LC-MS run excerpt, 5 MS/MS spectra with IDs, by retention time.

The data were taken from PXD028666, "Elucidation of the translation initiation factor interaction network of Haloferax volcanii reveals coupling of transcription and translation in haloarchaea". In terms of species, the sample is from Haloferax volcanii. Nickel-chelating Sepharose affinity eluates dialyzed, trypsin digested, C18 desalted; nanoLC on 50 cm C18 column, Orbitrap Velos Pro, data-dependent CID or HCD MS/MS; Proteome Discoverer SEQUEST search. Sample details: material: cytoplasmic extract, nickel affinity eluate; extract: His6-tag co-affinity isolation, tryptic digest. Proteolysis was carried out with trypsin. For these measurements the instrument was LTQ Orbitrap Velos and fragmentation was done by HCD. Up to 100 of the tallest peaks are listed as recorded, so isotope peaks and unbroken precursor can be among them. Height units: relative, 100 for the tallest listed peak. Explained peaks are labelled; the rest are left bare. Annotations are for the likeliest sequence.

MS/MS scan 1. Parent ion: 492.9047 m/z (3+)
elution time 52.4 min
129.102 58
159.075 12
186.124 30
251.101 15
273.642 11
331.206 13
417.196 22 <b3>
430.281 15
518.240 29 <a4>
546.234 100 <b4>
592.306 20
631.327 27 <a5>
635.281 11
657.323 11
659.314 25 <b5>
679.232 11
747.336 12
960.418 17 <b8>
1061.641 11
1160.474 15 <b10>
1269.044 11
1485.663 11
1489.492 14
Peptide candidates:
1. RMEELADDAEGKI: 90%
Error: -0.2 ppm | Intensity explained: 47% | Observed mass: 1475.692 Da

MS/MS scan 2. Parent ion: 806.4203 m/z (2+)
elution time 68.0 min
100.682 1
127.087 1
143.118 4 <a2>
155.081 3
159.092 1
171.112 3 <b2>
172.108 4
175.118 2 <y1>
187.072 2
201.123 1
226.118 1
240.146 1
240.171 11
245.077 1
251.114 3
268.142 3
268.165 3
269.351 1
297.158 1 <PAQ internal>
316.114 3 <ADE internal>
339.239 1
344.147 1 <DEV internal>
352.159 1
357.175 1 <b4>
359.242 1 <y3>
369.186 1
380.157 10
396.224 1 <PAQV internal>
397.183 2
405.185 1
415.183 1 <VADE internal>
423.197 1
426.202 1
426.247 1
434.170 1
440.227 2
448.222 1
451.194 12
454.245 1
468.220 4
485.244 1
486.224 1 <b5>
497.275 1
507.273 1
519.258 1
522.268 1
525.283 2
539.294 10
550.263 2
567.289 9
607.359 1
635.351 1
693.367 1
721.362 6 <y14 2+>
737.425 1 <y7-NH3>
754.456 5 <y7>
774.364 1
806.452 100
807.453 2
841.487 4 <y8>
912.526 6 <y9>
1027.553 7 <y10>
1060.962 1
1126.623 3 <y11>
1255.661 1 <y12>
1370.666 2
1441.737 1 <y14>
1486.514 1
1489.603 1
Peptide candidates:
1. AVADEVDASPAQVALR: 99%
Error: -0.2 ppm | Intensity explained: 20% | Observed mass: 1610.826 Da

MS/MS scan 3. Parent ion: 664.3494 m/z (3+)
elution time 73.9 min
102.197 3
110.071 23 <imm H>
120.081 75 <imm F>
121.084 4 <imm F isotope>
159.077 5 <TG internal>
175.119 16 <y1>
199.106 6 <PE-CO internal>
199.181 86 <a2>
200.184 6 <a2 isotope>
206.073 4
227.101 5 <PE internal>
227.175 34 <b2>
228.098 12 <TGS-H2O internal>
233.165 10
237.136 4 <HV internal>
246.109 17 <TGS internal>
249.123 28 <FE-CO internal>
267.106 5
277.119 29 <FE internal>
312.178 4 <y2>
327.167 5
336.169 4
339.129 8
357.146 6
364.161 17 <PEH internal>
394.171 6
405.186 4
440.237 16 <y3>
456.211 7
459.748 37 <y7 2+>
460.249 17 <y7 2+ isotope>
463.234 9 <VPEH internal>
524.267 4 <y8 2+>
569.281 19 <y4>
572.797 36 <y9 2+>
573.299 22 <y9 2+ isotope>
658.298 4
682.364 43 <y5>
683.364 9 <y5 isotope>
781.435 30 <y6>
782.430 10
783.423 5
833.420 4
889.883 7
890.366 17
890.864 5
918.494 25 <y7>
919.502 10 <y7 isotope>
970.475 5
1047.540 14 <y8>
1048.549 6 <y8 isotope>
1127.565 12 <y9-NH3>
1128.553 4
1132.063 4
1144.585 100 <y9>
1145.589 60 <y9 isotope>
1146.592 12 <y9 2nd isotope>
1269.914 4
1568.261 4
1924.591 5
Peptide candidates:
1. LLFETGSVPEHVIEQHR: 99%
Error: -0.4 ppm | Intensity explained: 86% | Observed mass: 1990.026 Da

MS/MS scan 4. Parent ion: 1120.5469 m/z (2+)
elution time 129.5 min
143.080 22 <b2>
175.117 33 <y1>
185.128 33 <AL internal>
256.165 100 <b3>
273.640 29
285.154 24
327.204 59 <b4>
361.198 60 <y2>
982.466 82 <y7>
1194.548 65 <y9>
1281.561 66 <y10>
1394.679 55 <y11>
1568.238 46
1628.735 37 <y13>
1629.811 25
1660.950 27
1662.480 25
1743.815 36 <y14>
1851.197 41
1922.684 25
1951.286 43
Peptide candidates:
1. AALAAVDSFLSPDLSEYEWR: 99%
Error: -0.2 ppm | Intensity explained: 69% | Observed mass: 2239.079 Da

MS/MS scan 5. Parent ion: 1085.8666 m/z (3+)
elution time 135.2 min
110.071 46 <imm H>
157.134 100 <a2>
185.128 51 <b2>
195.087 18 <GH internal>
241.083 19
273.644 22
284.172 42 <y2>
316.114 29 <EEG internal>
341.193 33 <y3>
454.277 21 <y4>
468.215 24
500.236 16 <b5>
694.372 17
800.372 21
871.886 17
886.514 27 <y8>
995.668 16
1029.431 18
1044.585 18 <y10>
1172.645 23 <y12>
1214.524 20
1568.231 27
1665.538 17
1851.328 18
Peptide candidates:
1. AIEEGVAYLDAHEAVEDAEAGASAVFSVLGHK: 90%
Error: +1.5 ppm | Intensity explained: 64% | Observed mass: 3254.578 Da